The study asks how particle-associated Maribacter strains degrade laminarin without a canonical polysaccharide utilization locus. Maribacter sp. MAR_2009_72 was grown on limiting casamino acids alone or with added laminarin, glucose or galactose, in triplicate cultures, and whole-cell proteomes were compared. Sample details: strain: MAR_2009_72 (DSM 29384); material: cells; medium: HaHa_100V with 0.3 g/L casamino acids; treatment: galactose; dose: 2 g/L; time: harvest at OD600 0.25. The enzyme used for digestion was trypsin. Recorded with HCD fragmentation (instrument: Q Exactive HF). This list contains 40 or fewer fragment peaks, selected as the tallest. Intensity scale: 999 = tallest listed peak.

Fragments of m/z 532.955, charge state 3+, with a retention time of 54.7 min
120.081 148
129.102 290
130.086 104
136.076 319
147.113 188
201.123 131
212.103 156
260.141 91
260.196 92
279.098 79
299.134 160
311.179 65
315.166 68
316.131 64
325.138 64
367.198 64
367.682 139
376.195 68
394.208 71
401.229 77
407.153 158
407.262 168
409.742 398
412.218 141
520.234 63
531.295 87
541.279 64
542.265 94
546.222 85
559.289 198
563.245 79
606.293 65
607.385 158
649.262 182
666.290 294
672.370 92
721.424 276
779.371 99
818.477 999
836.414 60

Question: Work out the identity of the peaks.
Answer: 147.113 y1, 260.196 y2, 407.262 y3, 607.385 y5, 721.424 y6, 818.477 y7, 409.742 y7^2, 260.141 b2, 212.103 b3^2, 666.290 b5, 779.371 b6, 129.102 y1-H2O, 130.086 y1-NH3, 401.229 y7-NH3^2, 649.262 b5-NH3, 325.138 b5-NH3^2, 201.123 internal-SL, 279.098 internal-YD, 299.134 internal-PNS, 315.166 internal-NSL, 407.153 internal-YDQ, 412.218 internal-IPNS, 559.289 internal-PNSLF, 672.370 internal-PNSLFI, 120.081 Imm-F, 136.076 Imm-Y

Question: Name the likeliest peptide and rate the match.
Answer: MKYDQIPNSLFIK
Match probability: 0.99

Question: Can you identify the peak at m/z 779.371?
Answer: The peak at m/z 779.371 is assigned to b6, which represents the first 6 residues (MKYDQI), charge 1+.

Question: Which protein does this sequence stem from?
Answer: Xaa-Pro aminopeptidase (SAMN05192545_3294, A0ABY0UWX7, Maribacter dokdonensis), residues 21 to 33; number of other genes with the same peptide: 1.

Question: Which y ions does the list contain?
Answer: y1, y2, y3, y5, y6 and y7.

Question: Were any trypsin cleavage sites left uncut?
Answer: 1, after K2.